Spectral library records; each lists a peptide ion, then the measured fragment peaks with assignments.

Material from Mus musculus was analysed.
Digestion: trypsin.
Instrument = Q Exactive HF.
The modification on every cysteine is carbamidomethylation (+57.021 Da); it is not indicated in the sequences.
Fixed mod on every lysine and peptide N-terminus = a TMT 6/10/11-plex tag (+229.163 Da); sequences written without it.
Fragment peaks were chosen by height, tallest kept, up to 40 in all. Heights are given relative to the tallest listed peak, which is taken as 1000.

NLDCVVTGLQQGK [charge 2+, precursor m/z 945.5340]
173.150  69
175.119  50
176.160  74
186.153  63
188.160  85
230.171  1000 tag ion
273.213  38
315.260  39
316.219  129 a1
343.255  50
344.214  478 b1
351.731  65
376.276  182 y1
429.303  135 a2
433.298  314 y2
457.298  141 b2
471.314  68
544.329  74 a3
561.357  205 y3
572.325  647 b3
641.347  78
672.389  84 y4-NH3
689.417  141 y4
704.361  175 a4
732.356  409 b4
740.416  40
802.503  61 y5
803.431  187 a5
831.425  288 b5
859.521  162 y6
902.500  52 a6
930.494  153 b6
960.570  182 y7
1031.542  64 b7
1059.641  86 y8
1088.563  84 b8
1201.650  38 b9
1319.743  48
1733.928  48
1735.933  39
How sure: almost certain, 99%

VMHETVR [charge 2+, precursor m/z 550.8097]
102.056  127 imm E
110.072  803 imm H
116.071  191
136.076  137
158.093  294 y1-NH3
173.129  164
175.119  1000 y1
230.171  947 tag ion
267.109  192 internal HE
269.107  339 internal MH
274.188  120 y2
285.176  132
287.164  492
299.173  379
301.244  303 a1
320.169  125
321.195  143
329.239  454 b1
345.198  195
363.694  333 b4++
375.235  292 y3
395.205  157
398.149  206 internal MHE
405.213  210 b5-H2O++
414.218  145 b5++
416.235  182
460.280  714 b2
473.257  239
506.236  118
523.263  196
569.344  173 a3
597.340  367 b3
641.338  135 y5
726.382  231 b4
747.378  117
772.378  223 y6
942.484  253
943.482  371
945.493  280
946.492  288
How sure: almost certain, 99%

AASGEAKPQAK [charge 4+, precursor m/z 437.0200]
102.056  89 imm E
110.072  75
115.087  121
141.102  40
156.077  40
175.119  54
187.071  44 internal GE
188.160  33
226.119  69 internal PQ
227.103  43
229.167  43
230.170  1000 tag ion
273.213  46 a1
279.184  41
301.208  121 b1
313.244  43
328.202  46 y4-NH3++
336.716  62 y4++
372.245  128 b2
376.276  244 y1
386.261  92
429.303  55 y2-H2O
441.266  63 b3-H2O
447.313  295 y2
459.277  112 b3
475.344  65
498.289  35 b4-H2O
516.299  180 b4
523.325  163
537.322  109 b7++
558.345  128 y3-NH3
575.372  105 y3
575.418  48
617.346  106 a5
637.389  35
645.342  252 b5
672.425  139 y4
704.460  62
716.378  44 b6
733.406  81
How sure: almost certain, 99%

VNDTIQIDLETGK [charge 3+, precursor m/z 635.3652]
101.072  189 imm Q
120.081  235
158.092  101
175.119  229
197.129  118
201.124  177 internal ID-CO
225.124  92 internal LE-H2O
229.119  93 internal ID
230.171  586 tag ion
243.134  79 internal LE
329.240  113 b1
339.167  128
376.276  213 y1
409.220  153
433.298  596 y2
443.283  102 b2
490.324  82
534.346  525 y3
558.310  663 b3
615.326  80
619.322  99
641.347  278 b4-H2O
645.378  107 y4-H2O
659.358  1000 b4
663.389  290 y4
704.420  76
732.414  128
744.447  129 a5
772.441  476 b5
776.472  118 y5
833.458  119
861.457  322
872.505  88 a6
891.499  125 y6
900.500  381 b6
1040.502  86
1111.544  86
1112.542  217
1114.553  141
1128.613  163 b8
How sure: almost certain, 99%